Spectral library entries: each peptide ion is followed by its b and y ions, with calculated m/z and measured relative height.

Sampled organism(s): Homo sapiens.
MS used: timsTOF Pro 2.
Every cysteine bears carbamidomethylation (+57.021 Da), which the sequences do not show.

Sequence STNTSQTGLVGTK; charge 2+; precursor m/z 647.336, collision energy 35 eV
248.16, 100 y2
404.18, 40 b4
404.25, 50 y4
517.33, 91 y5
619.27, 44 b6
675.40, 52 y7
803.46, 69 y8
890.49, 29 y9
991.54, 57 y10
1105.58, 30 y11
1147.56, 49 b12

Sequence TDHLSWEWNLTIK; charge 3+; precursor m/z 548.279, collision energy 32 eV
354.14, 75 b3
361.24, 52 y3
435.19, 68 b7^2
467.22, 84 b4
474.33, 44 y4
554.26, 57 b5
588.37, 42 y5
641.80, 83 b10^2
740.34, 63 b6
774.45, 100 y6
869.38, 45 b7
903.49, 71 y7

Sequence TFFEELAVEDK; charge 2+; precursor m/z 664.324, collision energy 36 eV
249.12, 95 b2
262.14, 76 y2
391.18, 60 y3
396.19, 40 b3
490.25, 19 y4
525.23, 49 b4
561.29, 85 y5
654.28, 38 b5
674.37, 81 y6
767.36, 40 b6
803.41, 22 y7
932.46, 100 y8
1079.53, 51 y9

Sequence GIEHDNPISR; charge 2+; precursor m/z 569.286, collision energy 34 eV
472.29, 100 y4
552.24, 53 b5
586.33, 35 y5
701.36, 56 y6
838.42, 53 y7
967.46, 40 y8

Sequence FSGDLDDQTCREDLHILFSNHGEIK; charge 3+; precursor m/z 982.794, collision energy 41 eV
235.11, 16 b2
260.20, 99 y2
446.26, 37 y4
784.39, 49 y7
895.38, 66 b15^2
931.46, 52 y8
951.92, 100 b16^2
984.49, 65 y16^2
1008.46, 41 b17^2
1044.55, 38 y9
1099.04, 60 y18^2
1156.56, 73 y19^2
1157.63, 22 y10
1182.53, 63 b20^2
1214.07, 59 y20^2

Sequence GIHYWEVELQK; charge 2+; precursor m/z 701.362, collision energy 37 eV
308.17, 95 b3
471.24, 96 b4
517.30, 78 y4
616.37, 99 y5
745.41, 81 y6
786.36, 62 b6
885.43, 31 b7
931.49, 32 y7
1014.47, 100 b8
1094.55, 74 y8
1127.55, 49 b9